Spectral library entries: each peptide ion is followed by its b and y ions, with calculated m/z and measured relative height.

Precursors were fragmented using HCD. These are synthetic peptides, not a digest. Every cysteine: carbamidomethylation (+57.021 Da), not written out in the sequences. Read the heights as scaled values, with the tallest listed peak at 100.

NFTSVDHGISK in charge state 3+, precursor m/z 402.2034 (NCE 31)
147.113	33	y1
234.145	52	y2
262.119	16	b2
271.158	22	y5^2
328.672	29	y6^2
347.229	8	y3
378.206	33	y7^2
404.250	61	y4
421.722	100	y8^2
472.246	29	y9^2
541.309	59	y5
545.780	3	y10^2
656.336	90	y6
755.405	31	y7
842.437	25	y8
943.484	5	y9

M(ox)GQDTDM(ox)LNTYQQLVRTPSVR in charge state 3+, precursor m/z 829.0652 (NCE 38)
175.119	100	y1
205.064	30	b2
274.187	8	y2
333.123	27	b3
361.219	4	y3
448.150	12	b4
458.272	49	y4
464.290	8	y8^2
528.320	6	y9^2
559.320	33	y5
592.349	18	y10^2
673.881	34	y11^2
715.421	7	y6
724.404	48	y12^2
781.426	87	y13^2
837.968	68	y14^2
1019.523	4	y17^2
1077.036	5	y18^2

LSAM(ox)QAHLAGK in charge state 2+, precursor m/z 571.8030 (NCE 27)
147.113	10	y1
201.123	16	b2
204.134	29	y2
272.160	3	b3
275.171	32	y3
388.255	16	y4
419.196	6	b4
436.226	23	y8^2
471.745	87	y9^2
515.261	100	y10^2
525.314	19	y5
596.352	16	y6
724.410	29	y7
755.350	16	b7
868.435	16	b8
871.445	23	y8
939.472	26	b9
942.483	26	y9
996.493	6	b10
1029.515	13	y10

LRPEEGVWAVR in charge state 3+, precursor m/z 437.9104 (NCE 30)
175.119	17	y1
266.156	7	y4^2
270.192	7	b2
274.187	10	y2
313.169	1	b5^2
341.680	8	b6^2
345.224	44	y3
391.214	4	b7^2
484.253	4	b8^2
496.288	9	b4
531.304	100	y4
599.820	1	y10^2
625.330	8	b5
630.372	4	y5
682.352	83	b6
687.394	6	y6
781.420	27	b7

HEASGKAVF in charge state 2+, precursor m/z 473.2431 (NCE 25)
166.086	19	y1
265.155	25	y2
267.109	41	b2
305.651	5	b6^2
338.146	6	b3
341.169	23	b7^2
390.704	100	b8^2
482.199	5	b5
608.340	9	y6
610.294	23	b6
679.377	33	y7
681.331	17	b7
780.400	7	b8
808.420	22	y8

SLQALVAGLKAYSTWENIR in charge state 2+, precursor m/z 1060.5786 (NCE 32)
175.119	16	y1
329.182	33	b3
400.219	76	b4
513.303	38	b5
612.372	18	b6
740.430	17	b8
804.431	14	y14^2
905.448	23	y7
960.521	15	y17^2
1068.511	21	y8
1139.548	70	y9
1267.643	43	y10
1380.727	19	y11
1437.749	87	y12
1508.786	100	y13
1607.854	52	y14
1720.938	14	y15